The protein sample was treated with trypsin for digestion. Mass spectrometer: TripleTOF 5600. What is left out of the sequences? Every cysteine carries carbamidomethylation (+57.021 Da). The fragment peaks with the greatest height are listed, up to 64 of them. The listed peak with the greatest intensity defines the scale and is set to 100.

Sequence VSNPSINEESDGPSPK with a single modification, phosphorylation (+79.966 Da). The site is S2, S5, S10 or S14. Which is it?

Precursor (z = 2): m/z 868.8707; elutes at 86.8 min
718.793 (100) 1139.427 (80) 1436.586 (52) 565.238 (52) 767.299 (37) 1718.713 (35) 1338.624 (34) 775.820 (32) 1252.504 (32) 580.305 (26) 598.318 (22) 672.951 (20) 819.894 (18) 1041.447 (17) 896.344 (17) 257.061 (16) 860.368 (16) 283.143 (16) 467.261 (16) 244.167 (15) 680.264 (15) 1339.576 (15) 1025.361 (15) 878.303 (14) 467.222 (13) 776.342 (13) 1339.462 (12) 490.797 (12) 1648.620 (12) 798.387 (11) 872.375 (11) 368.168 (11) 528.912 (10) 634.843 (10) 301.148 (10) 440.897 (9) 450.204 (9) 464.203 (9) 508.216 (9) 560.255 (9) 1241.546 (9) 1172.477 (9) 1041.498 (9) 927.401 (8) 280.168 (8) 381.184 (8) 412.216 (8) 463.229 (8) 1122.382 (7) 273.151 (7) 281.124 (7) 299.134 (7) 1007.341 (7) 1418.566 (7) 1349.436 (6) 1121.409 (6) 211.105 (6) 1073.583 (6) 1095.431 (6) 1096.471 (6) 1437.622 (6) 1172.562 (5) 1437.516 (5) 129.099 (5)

y4 at 508.216, y5 at 565.238 and y6 at 680.264 can be matched with the modification on S14, but not with it on S10. y5 at 565.238, y10 at 1139.427 and y11 at 1252.504 will fit S14 but will not fit S5. Modification at S14 explains y13 2+ at 718.793, y10 at 1139.427 and y13 at 1436.586; modification at S2 does not. The peptide is VSNPSINEESDGPS(+79.97)PK; the site is S14.

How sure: confident, 99%
Peaks accounted for:
| m/z | ion |
|---|---|
| 718.793 | y13 2+ |
| 1139.427 | y10 |
| 1436.586 | y13 |
| 565.238 | y5 |
| 767.299 | y7 |
| 1338.624 | y13-H3PO4 |
| 775.820 | y14 2+ |
| 1252.504 | y11 |
| 580.305 | b6-H2O |
| 598.318 | b6 |
| 819.894 | p-H3PO4 2+ |
| 1041.447 | y10-H3PO4 |
| 896.344 | y8 |
| 860.368 | p-NH3 2+ |
| 283.143 | b3-H2O |
| 467.261 | y5-H3PO4 |
| 244.167 | y2 |
| 680.264 | y6 |
| 467.222 | b5-H2O |
| 301.148 | b3 |
| 464.203 | y9-H3PO4 2+ |
| 508.216 | y4 |
| 1241.546 | y12-H3PO4 |
| 927.401 | y9-H3PO4 |
| 381.184 | b4-NH3 |
| 412.216 | int. NPSI |
| 1122.382 | y10-NH3 |
| 273.151 | a3 |
| 281.124 | int. SNP-H2O |
| 299.134 | int. SNP |
| 1418.566 | y13-H2O |
| 1121.409 | y10-H2O |